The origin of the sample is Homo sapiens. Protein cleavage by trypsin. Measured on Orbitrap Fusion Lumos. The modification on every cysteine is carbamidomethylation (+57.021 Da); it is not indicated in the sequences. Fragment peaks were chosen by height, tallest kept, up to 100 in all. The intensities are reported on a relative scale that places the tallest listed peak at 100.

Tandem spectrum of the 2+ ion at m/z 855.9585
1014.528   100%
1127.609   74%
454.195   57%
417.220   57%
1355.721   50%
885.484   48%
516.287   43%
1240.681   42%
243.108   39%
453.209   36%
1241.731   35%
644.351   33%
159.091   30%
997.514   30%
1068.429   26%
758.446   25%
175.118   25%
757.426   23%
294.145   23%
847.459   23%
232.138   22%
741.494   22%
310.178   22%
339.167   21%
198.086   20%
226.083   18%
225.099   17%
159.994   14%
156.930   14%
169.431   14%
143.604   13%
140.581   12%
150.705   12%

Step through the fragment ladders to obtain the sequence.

At charge 2+, a precursor m/z of 855.9585 gives a neutral mass of 1709.902 Da.

y ions read from the C-terminal end; the starting point is water plus a proton (19.018):
y1 175.118: +156.100 = R
y2 232.138: +57.020 = G
y4 417.220: +185.082 = a mass that would fit A + N, or G + Q
y5 516.287: +99.067 = V
y6 644.351: +128.064 = Q
y7 757.426: +113.075 = L/I
y8 885.484: +128.058 = Q
y9 1014.528: +129.044 = E
y10 1127.609: +113.081 = L/I
y11 1240.681: +113.072 = L/I
y12 1355.721: +115.040 = D
Subtracting the last y ion from MH+: 355.19 = a gap, left open

Result: (355.19 Da)DLLEQLQV(185.082 Da)GR, incomplete where a mass is shown. Read L as L or I.

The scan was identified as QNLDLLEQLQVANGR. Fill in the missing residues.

355.19 = QNL (calculated 355.186)
185.082 = AN (calculated 185.080)
Its calculated mass is 1709.906 Da, and the precursor gives 1709.902.

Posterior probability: 99%
Peak annotations: y(9) (1014.53) | y(10) (1127.61) | b(4)-NH3 (454.20) | y(4) (417.22) | y(12) (1355.72) | y(8) (885.48) | y(5) (516.29) | y(11) (1240.68) | b(2) (243.11) | b(4)-H2O (453.21) | y(6) (644.35) | y(9)-NH3 (997.51) | y(1) (175.12) | y(7) (757.43) | y(2) (232.14) | b(3)-NH3 (339.17) | b(2)-NH3 (226.08) | b(2)-H2O (225.10)